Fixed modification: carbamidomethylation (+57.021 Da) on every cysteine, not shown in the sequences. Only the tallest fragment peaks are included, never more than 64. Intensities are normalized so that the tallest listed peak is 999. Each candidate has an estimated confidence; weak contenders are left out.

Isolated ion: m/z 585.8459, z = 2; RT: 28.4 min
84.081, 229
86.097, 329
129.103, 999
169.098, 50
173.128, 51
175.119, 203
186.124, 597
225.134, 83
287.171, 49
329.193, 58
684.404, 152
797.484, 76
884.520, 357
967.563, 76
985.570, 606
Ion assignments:
y1+ +R	175.119
y3+ +GP	329.193
y6+ +ELL	684.404
y7+ +I	797.484
y8+ +S	884.520
y9+ +T	985.570
b2+ +GK	186.124
b3+ +T	287.171
y9-H2O+	967.563
b2-NH3+	169.098
imm K-NH3	84.081
imm L/I	86.097
Proposed peptides:
- GKTSIELLGPR [0.99]
Formula: C51H91N15O16
Precursor error: +0.4 ppm
Bond coverage: 6 of 10

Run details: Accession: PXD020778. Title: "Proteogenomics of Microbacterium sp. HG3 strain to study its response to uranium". The biological material was derived from Microbacterium sp. Recorded for this sample: strain: HG3. Digested with trypsin. Acquisition instrument: Q Exactive HF.